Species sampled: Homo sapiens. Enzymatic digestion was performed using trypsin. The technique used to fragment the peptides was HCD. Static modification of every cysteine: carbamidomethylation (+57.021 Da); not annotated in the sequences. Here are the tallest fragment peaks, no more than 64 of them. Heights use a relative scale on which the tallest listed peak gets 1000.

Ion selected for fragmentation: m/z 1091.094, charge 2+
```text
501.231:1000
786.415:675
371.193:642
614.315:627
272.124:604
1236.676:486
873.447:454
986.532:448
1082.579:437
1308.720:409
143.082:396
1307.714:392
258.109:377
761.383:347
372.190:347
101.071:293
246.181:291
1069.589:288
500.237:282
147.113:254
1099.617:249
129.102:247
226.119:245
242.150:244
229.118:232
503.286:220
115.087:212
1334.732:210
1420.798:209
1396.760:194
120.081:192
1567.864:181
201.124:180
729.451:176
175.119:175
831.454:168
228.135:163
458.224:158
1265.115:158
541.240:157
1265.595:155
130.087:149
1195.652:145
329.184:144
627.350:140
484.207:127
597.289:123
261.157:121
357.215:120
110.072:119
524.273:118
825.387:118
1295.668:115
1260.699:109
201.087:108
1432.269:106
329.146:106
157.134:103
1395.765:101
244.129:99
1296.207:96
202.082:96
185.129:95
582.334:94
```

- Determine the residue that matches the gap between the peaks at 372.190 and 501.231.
  The distance between the peaks is 129.041, which fits the residue mass of glutamate (E), 129.043.

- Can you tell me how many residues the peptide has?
  A total of 19 residues.

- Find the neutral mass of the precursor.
  Take the m/z, subtract 1.00728, multiply what remains by 2, and you get 2180.173 Da.

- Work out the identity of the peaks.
  147.113	y1
246.181	y2
503.286	y5
786.415	y7
873.447	y8
986.532	y9
1099.617	y10
1236.676	y11
1307.714	y12
1420.798	y13
1567.864	y14
244.129	b2
372.190	b3
501.231	b4
614.315	b5
761.383	b6
1195.652	b10
1395.765	b12
129.102	y1-H2O
130.087	y1-NH3
357.215	y3-H2O
226.119	b2-H2O
484.207	b4-NH3
597.289	b5-NH3
157.134	internal LA-CO
185.129	internal LA
201.087	internal AE
201.124	internal LS
229.118	internal EV
242.150	internal LQ
258.109	internal QE
371.193	internal LQE
541.240	internal PWGAE
101.071	Imm-Q
110.072	Imm-H
120.081	Imm-F
1308.720	y12 isotope

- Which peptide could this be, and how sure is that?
  (+43.01)-SLQELFLAHILSPWGAEVK, probability 0.99

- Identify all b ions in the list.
  b2, b3, b4, b5, b6, b10 and b12.